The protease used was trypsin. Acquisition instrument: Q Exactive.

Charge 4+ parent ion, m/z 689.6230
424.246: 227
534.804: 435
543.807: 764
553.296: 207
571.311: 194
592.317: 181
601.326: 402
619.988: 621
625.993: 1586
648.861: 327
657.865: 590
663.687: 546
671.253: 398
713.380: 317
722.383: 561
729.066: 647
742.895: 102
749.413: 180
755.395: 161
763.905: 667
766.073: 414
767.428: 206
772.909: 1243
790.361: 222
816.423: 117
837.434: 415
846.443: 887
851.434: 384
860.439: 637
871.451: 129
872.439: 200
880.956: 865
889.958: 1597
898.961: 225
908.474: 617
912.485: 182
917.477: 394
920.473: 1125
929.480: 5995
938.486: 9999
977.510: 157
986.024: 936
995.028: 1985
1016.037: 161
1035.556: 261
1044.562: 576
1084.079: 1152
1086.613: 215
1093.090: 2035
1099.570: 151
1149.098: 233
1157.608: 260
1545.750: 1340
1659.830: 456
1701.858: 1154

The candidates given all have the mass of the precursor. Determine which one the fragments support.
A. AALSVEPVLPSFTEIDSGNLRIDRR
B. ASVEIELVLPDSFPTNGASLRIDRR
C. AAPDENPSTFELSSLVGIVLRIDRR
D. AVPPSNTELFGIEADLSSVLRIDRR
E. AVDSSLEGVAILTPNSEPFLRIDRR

Choice A (AALSVEPVLPSFTEIDSGNLRIDRR).

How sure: 99%
Marked peaks:
y9	1086.613
y9(2+)	543.807
y10(2+)	601.326
y11(2+)	657.865
y12(2+)	722.383
y13(2+)	772.909
y14(2+)	846.443
y15(2+)	889.958
y16(2+)	938.486
y16(3+)	625.993
y17(2+)	995.028
y17(3+)	663.687
y18(2+)	1044.562
y19(2+)	1093.090
y19(3+)	729.066
y20(2+)	1157.608
b6	571.311
b8	767.428
y9-H2O(2+)	534.804
y10-H2O(2+)	592.317
y11-H2O(2+)	648.861
y12-H2O(2+)	713.380
y13-H2O(2+)	763.905
y14-H2O(2+)	837.434
y15-H2O(2+)	880.956
y16-H2O(2+)	929.480
y17-H2O(2+)	986.024
y18-H2O(2+)	1035.556
y19-H2O(2+)	1084.079
y20-NH3(2+)	1149.098
b6-H2O	553.296
b8-H2O	749.413